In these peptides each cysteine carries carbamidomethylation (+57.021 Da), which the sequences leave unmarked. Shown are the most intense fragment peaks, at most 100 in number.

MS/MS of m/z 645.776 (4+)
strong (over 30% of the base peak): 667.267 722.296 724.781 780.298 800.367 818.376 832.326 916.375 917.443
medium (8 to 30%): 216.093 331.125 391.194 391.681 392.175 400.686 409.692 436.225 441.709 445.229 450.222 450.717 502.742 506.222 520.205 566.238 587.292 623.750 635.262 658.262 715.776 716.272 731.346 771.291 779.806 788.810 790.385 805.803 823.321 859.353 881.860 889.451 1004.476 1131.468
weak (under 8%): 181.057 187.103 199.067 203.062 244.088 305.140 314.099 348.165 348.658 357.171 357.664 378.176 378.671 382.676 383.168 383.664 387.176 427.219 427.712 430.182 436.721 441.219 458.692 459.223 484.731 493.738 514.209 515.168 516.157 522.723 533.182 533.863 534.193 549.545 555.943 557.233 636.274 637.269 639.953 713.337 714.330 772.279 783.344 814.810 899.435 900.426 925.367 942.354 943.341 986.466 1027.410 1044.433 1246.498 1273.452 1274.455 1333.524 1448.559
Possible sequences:
#1 TSRNQGSSVSQDSDSQGHSEDSER	0.99
Calculated monoisotopic mass: 2579.0716 Da
Species: Homo sapiens
Order not fixed by the main ion series: T1-Q5, G6-S7, S22-R24
What each peak is:
int SQD: 331.13
b7-H2O^2+: 357.17
b7-NH3^2+: 357.66
y3: 391.19
b8-H2O^2+: 400.69
b8^2+: 409.69
y7^2+: 430.18
b4-H2O: 441.22
b9-H2O^2+: 450.22
b9-NH3^2+: 450.72
y8^2+: 458.69
b10-H2O^2+: 493.74
b10^2+: 502.74
y4: 506.22
y9-NH3^2+: 514.21
y9^2+: 522.72
y10-H2O^2+: 557.23
y10^2+: 566.24
b5: 587.29
y11^2+: 623.75
y5: 635.26
y12-H2O^2+: 658.26
y12^2+: 667.27
b7-H2O: 713.34
y13-H2O^2+: 715.78
y13-NH3^2+: 716.27
y6: 722.30
y13^2+: 724.78
b7: 731.35
y14-H2O^2+: 779.81
y14-NH3^2+: 780.30
y14^2+: 788.81
a8: 790.39
b8-H2O: 800.37
b8: 818.38
y15-H2O^2+: 823.32
y15^2+: 832.33
y7: 859.35
y16^2+: 881.86
a9: 889.45
b9-H2O: 899.44
b9-NH3: 900.43
y8: 916.38
b9: 917.44
b10-H2O: 986.47
b10: 1004.48
y9-NH3: 1027.41
y9: 1044.43
y10: 1131.47
y11: 1246.50
y12: 1333.52
y13: 1448.56

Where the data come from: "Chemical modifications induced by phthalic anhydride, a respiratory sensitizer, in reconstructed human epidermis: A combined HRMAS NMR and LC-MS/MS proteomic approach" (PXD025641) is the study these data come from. The biological material was derived from Homo sapiens. Sample details: material: reconstructed human epidermis. The digesting enzyme was trypsin. The peptides were measured on Q Exactive HF.